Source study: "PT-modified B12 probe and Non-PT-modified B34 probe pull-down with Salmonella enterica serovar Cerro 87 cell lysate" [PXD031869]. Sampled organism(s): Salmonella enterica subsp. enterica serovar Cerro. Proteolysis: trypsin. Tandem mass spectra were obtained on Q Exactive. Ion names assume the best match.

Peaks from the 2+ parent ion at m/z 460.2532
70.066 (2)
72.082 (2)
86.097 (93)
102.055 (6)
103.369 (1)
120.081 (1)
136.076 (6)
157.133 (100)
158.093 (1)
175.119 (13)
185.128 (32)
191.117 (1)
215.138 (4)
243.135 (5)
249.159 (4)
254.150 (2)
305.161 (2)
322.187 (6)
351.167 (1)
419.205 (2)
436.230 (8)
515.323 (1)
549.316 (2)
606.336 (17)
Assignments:
ion	m/z
y1 +R	175.119
y2 +F	322.187
y3 +N	436.230
y4 +L	549.316
y5 +G	606.336
b2 +AL	185.128
y1-NH3	158.093
y2-NH3	305.161
y3-NH3	419.205
a2	157.133
LE-CO internal	215.138
LE internal	243.135
immonium L/I	86.097
immonium E	102.055
immonium F	120.081
Hits:
#1 ALEGLNFR [confident]
Molecular formula: C41H66N12O12
Error: -0.5 ppm
Matched intensity: 93%
Measured neutral mass: 918.492 Da
Residues whose order the peaks leave open: A1-L2